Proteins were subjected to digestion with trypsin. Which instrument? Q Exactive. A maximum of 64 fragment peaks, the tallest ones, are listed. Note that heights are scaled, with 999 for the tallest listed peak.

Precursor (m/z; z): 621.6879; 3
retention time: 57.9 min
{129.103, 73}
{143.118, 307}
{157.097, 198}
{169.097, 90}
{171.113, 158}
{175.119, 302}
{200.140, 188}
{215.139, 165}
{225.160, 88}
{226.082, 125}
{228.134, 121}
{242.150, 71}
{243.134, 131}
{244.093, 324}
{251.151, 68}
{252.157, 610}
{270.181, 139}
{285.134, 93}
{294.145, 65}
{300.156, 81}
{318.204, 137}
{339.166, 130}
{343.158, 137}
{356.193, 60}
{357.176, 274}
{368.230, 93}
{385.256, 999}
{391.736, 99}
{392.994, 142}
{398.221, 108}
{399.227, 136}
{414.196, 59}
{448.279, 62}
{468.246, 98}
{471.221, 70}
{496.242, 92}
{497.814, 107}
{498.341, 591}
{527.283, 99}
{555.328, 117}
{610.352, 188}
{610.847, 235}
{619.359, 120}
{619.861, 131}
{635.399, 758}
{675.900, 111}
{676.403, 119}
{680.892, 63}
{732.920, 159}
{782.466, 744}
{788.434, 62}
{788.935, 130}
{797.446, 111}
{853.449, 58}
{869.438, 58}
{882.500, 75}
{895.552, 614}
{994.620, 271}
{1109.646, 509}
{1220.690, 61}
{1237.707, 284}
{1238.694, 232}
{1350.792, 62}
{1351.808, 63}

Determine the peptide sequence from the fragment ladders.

In neutral form, the 3+ precursor at m/z 621.6879 has a mass of 1862.042 Da.

y ladder (C-terminus first), start = water + proton (19.018):
y1 175.119: +156.101 = R
y3 385.256: +210.137 = perhaps L/I + P (order unknown)
y4 498.341: +113.085 = L/I
y5 635.399: +137.058 = H
y6 782.466: +147.067 = F
y7 895.552: +113.086 = L/I
y8 994.620: +99.068 = V
y9 1109.646: +115.026 = D
y10 1237.707: +128.061 = Q
y11 1350.792: +113.085 = L/I
Remaining mass between the last y ion and MH+: 512.26 = a gap, not read here

Take a proton (1.007) as the start and read the b series from the N-terminus:
b(n) 157.097: +156.090 = perhaps R, or G + V (order unknown)
b(n) 270.181: +113.084 = L/I
b(n) 399.227: +129.046 = E
b(n) 869.438: +470.211 = a gap, not read here

b 399.227 plus y 1350.792 differs from the neutral mass plus two protons by 114.04 = N

Result: <gap 156.090>LENLQDVLFHL<gap 210.137>R, incomplete where a mass is shown. L = Leu or Ile.

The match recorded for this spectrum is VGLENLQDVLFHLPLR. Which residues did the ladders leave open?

VG accounts for the 156.090 gap (calc. 156.090).
PL accounts for the 210.137 gap (calc. 210.137).
Calculated mass 1862.041 Da; observed 1862.042 Da.

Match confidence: 0.99
Annotation:
ion	m/z
a2	129.103
int(GL-CO)	143.118
b2	157.097
int(GL)	171.113
y1	175.119
int(NL-CO)	200.140
int(LE-CO)	215.139
int(EN-H2O)	226.082
int(NL)	228.134
int(LQ)	242.150
int(LE)	243.134
int(EN)	244.093
int(HL)	251.151
b3	270.181
int(FH)	285.134
int(GLE)	300.156
y5 2+	318.204
int(LEN-H2O)	339.166
int(NLQ)	356.193
int(LEN)	357.176
y3-NH3	368.230
y3	385.256
y6 2+	391.736
int(LFH)	398.221
b4	399.227
int(GLEN)	414.196
y7 2+	448.279
int(NLQD)	471.221
b5-NH3	496.242
y8 2+	497.814
y4	498.341
y9 2+	555.328
y10-H2O 2+	610.352
y10-NH3 2+	610.847
y10 2+	619.359
y10 2+ isotope	619.861
y5	635.399
y11 2+	675.900
y11 2+ isotope	676.403
y12 2+	732.920
y6	782.466
b14 2+	788.434
y13-NH3 2+	788.935
y13 2+	797.446
b8	869.438
y15 2+	882.500
y7	895.552
y8	994.620
y9	1109.646
y10-NH3	1220.690
y10	1237.707
y11	1350.792